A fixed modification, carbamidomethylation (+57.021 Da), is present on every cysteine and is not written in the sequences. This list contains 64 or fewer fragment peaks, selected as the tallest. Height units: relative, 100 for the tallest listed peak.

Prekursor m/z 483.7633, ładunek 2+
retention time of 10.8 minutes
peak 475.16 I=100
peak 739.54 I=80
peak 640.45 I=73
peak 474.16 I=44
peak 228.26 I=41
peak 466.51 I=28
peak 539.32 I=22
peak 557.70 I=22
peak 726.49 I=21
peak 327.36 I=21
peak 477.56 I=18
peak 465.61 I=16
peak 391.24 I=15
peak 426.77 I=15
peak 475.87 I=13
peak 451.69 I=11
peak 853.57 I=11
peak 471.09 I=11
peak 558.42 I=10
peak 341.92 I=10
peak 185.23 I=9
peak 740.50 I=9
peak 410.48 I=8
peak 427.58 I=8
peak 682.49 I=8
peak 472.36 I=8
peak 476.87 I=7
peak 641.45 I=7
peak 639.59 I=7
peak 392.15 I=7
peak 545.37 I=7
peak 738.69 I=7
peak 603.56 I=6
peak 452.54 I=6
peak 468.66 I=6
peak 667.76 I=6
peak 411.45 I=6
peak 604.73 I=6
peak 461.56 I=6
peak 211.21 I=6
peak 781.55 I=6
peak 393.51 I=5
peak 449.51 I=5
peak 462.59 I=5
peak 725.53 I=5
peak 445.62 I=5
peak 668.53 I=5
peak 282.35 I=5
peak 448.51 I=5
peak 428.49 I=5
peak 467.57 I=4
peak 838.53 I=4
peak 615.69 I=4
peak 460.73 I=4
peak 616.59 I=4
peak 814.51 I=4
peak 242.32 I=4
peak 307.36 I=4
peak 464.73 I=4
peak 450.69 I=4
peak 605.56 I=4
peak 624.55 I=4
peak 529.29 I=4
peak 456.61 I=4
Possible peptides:
#1 LNVTEQEK[Label:13C(6)]: 0.99
Formula: C34[13C]6H69N11O16; Calculated mass: 965.5125 Da; Backbone bonds with an ion: 6 of 7; Protein: Alpha-enolase (ENO1, P06733); Species: Homo sapiens; Neutral mass: 965.512 Da
Ions assigned:
p-H2O²⁺: 475.16
y6: 739.54
y5: 640.45
b2: 228.26
y4: 539.32
b3: 327.36
y7: 853.57
y6 isotope: 740.50
y3 or b4-H2O: 410.48
y5 isotope: 641.45
b2-NH3: 211.21
y2: 282.35
b7: 814.51

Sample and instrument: The sample originates from Homo sapiens. Sample details: strain: HCT116; material: cells; treatment: anti-FLAG immunoprecipitation (iChIP of p16INK4A locus). Protein digestion was performed with trypsin. These are CID spectra acquired on LTQ Orbitrap Velos. Fragment masses are of low resolution, good to about 0.5 m/z.